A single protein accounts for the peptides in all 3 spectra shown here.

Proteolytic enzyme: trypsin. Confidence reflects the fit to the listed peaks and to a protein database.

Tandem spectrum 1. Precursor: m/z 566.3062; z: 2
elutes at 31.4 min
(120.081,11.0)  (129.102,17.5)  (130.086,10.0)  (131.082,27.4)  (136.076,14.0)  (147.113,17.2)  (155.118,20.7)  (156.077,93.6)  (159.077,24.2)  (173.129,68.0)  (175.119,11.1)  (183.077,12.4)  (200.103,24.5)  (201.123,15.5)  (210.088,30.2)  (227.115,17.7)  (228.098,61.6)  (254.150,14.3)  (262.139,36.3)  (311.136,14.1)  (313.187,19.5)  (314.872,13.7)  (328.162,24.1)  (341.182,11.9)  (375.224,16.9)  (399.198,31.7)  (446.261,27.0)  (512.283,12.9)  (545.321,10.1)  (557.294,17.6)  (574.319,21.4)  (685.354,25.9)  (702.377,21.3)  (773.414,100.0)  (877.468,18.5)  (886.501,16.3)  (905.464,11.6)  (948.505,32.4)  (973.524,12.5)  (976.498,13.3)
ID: ASSIAQQAIDK [secure, 99%]
Fragment annotation:
(120.081,11.0) [?]  (129.102,17.5) [y1-H2O]  (130.086,10.0) [y1-NH3]  (131.082,27.4) [a2]  (136.076,14.0) [?]  (147.113,17.2) [y1]  (155.118,20.7) [?]  (156.077,93.6) [?]  (159.077,24.2) [b2]  (173.129,68.0) [internal SI-CO]  (175.119,11.1) [?]  (183.077,12.4) [?]  (200.103,24.5) [internal AQ]  (201.123,15.5) [internal SI]  (210.088,30.2) [?]  (227.115,17.7) [?]  (228.098,61.6) [b3-H2O]  (254.150,14.3) [?]  (262.139,36.3) [y2]  (311.136,14.1) [?]  (313.187,19.5) [internal IAQ]  (314.872,13.7) [?]  (328.162,24.1) [internal AQQ]  (341.182,11.9) [b4-H2O]  (375.224,16.9) [y3]  (399.198,31.7) [internal AQQA]  (446.261,27.0) [y4]  (512.283,12.9) [?]  (545.321,10.1) [?]  (557.294,17.6) [parent-H2O²⁺]  (574.319,21.4) [y5]  (685.354,25.9) [y6-NH3]  (702.377,21.3) [y6]  (773.414,100.0) [y7]  (877.468,18.5) [?]  (886.501,16.3) [y8]  (905.464,11.6) [?]  (948.505,32.4) [?]  (973.524,12.5) [y9]  (976.498,13.3) [?]

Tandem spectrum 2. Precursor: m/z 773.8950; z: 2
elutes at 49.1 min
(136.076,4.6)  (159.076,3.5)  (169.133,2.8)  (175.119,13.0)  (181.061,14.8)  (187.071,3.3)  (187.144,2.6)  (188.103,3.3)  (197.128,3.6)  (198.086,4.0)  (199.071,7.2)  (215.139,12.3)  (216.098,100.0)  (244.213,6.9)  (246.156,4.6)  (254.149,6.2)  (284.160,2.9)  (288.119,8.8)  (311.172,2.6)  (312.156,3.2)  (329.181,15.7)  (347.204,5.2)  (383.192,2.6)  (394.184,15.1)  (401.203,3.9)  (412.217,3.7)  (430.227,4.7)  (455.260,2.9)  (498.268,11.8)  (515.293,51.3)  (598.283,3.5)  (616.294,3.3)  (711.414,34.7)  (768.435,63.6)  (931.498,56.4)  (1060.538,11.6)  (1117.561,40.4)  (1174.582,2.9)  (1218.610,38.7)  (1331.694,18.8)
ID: SQLTGEYGPVPATAR [secure, 99%]
Fragment annotation:
(136.076,4.6) [immonium Y]  (159.076,3.5) [internal TG]  (169.133,2.8) [internal PV-CO]  (175.119,13.0) [y1]  (181.061,14.8) [?]  (187.071,3.3) [internal GE]  (187.144,2.6) [internal LT-CO]  (188.103,3.3) [a2]  (197.128,3.6) [internal PV]  (198.086,4.0) [b2-H2O]  (199.071,7.2) [b2-NH3]  (215.139,12.3) [internal LT]  (216.098,100.0) [b2]  (244.213,6.9) [?]  (246.156,4.6) [y2]  (254.149,6.2) [internal GPV]  (284.160,2.9) [?]  (288.119,8.8) [internal TGE]  (311.172,2.6) [b3-H2O]  (312.156,3.2) [b3-NH3]  (329.181,15.7) [b3]  (347.204,5.2) [y3]  (383.192,2.6) [?]  (394.184,15.1) [?]  (401.203,3.9) [internal LTGE]  (412.217,3.7) [b4-H2O]  (430.227,4.7) [b4]  (455.260,2.9) [?]  (498.268,11.8) [y5-NH3]  (515.293,51.3) [y5]  (598.283,3.5) [b6-H2O]  (616.294,3.3) [b6]  (711.414,34.7) [y7]  (768.435,63.6) [y8]  (931.498,56.4) [y9]  (1060.538,11.6) [y10]  (1117.561,40.4) [y11]  (1174.582,2.9) [?]  (1218.610,38.7) [y12]  (1331.694,18.8) [y13]

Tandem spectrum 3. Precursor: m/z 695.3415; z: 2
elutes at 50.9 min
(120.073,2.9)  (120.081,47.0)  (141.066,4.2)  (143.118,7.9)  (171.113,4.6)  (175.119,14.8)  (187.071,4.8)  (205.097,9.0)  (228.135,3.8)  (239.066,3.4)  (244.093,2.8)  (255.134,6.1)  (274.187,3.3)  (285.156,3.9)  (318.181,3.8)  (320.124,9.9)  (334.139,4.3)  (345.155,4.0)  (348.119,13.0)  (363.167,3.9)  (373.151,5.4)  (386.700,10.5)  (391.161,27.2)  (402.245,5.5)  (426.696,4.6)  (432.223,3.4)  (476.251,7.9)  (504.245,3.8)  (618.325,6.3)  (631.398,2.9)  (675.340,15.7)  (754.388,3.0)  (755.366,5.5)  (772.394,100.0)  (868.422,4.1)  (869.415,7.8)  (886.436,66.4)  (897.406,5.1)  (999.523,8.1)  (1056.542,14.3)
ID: ADFGINPGSEQVR [secure, 99%]
Fragment annotation:
(120.073,2.9) [?]  (120.081,47.0) [immonium F]  (141.066,4.2) [?]  (143.118,7.9) [internal GI-CO]  (171.113,4.6) [internal GI]  (175.119,14.8) [y1]  (187.071,4.8) [b2]  (205.097,9.0) [internal FG]  (228.135,3.8) [internal IN]  (239.066,3.4) [?]  (244.093,2.8) [?]  (255.134,6.1) [?]  (274.187,3.3) [y2]  (285.156,3.9) [internal GIN]  (318.181,3.8) [internal FGI]  (320.124,9.9) [internal DFG]  (334.139,4.3) [b3]  (345.155,4.0) [?]  (348.119,13.0) [?]  (363.167,3.9) [a4]  (373.151,5.4) [b4-H2O]  (386.700,10.5) [y7²⁺]  (391.161,27.2) [b4]  (402.245,5.5) [y3]  (426.696,4.6) [?]  (432.223,3.4) [internal FGIN]  (476.251,7.9) [a5]  (504.245,3.8) [b5]  (618.325,6.3) [y5]  (631.398,2.9) [?]  (675.340,15.7) [y6]  (754.388,3.0) [y7-H2O]  (755.366,5.5) [y7-NH3]  (772.394,100.0) [y7]  (868.422,4.1) [y8-H2O]  (869.415,7.8) [y8-NH3]  (886.436,66.4) [y8]  (897.406,5.1) [?]  (999.523,8.1) [y9]  (1056.542,14.3) [y10]

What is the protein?
Aconitate hydratase A (acnA, A0A918UQ99, Echinicola pacifica).

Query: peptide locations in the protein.
ASSIAQQAIDK (370-380), ADFGINPGSEQVR (386-398), SQLTGEYGPVPATAR (608-622).

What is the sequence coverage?
covered=39; length=757 residues; coverage=5%